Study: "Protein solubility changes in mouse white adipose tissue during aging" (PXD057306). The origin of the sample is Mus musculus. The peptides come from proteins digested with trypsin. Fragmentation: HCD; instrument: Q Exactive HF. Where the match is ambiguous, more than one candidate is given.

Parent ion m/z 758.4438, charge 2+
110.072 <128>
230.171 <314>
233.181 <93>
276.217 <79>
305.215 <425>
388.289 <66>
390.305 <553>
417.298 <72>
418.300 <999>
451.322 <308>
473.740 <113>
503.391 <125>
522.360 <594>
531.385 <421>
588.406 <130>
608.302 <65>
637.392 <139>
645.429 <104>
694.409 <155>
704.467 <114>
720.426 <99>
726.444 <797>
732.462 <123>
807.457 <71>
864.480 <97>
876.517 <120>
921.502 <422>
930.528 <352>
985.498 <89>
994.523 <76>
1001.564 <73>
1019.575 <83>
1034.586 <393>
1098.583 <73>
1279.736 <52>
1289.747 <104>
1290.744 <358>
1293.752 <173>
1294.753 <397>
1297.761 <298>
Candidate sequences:
1. [TMTpro]-IIGGSM[Oxidation]DAK[TMTpro] (high, 99%)
Mods: a TMTpro tag on the N-terminus, oxidation on M6 and a TMTpro tag on K9
Molecular formula: C53[13C]14H116N12[15N]4O20S
Calculated monoisotopic mass: 1514.8624 Da
Precursor error: +7.0 ppm
Explained intensity: 71%
Bond coverage: 8 of 8
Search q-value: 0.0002
Protein: Haptoglobin (Hp, Q61646)
Position in protein: 103-111
Order not shown by the fragments: none
Fragment assignments:
* 451.322 = y1
* 522.360 = y2
* 637.392 = y3
* 985.498 = y7
* 1098.583 = y8
* 418.300 = b1
* 531.385 = b2
* 588.406 = b3
* 645.429 = b4
* 732.462 = b5
* 994.523 = b7
* 720.426 = y4-CH4SO
* 807.457 = y5-CH4SO
* 864.480 = y6-CH4SO
* 921.502 = y7-CH4SO
* 1034.586 = y8-CH4SO
* 930.528 = b7-CH4SO
* 1001.564 = b8-CH4SO
* 390.305 = a1
* 503.391 = a2
* 704.467 = a5
* 726.444 = prec-CH4SO 2+
* 305.215 = intact tag